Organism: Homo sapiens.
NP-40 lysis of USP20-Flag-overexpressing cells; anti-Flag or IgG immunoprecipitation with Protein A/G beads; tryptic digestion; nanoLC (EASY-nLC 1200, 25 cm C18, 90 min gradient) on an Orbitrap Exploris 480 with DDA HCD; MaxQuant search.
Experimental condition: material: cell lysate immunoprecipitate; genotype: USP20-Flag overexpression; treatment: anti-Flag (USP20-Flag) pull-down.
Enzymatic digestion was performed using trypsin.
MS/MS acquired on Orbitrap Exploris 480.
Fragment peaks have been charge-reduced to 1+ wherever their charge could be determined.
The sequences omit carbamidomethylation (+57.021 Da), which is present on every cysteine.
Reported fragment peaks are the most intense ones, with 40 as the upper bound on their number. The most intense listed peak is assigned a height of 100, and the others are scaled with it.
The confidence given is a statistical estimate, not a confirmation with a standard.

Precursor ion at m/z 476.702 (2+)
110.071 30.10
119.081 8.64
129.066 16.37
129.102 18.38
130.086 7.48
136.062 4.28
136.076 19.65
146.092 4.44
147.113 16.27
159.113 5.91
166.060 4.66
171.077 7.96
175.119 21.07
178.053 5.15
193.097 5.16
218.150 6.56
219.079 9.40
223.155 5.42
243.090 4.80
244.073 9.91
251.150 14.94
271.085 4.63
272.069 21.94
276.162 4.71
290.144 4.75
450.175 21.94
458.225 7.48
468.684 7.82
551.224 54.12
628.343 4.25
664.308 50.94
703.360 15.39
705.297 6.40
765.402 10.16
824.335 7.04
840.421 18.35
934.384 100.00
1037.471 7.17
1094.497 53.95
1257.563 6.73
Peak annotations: 175.119 = y1 | 271.085 = b2-H2O | 272.069 = b2-NH3 | 290.144 = y2 | 450.175 = y3 | 551.224 = y4 | 664.308 = y5 | 824.335 = y6
Possible sequences: {"QCLTCDR": 0.99}
Mods: only the fixed ones | Calculated mass: 951.3902 Da | Share of listed intensity explained: 29% | Specificity: one end was not made by the enzyme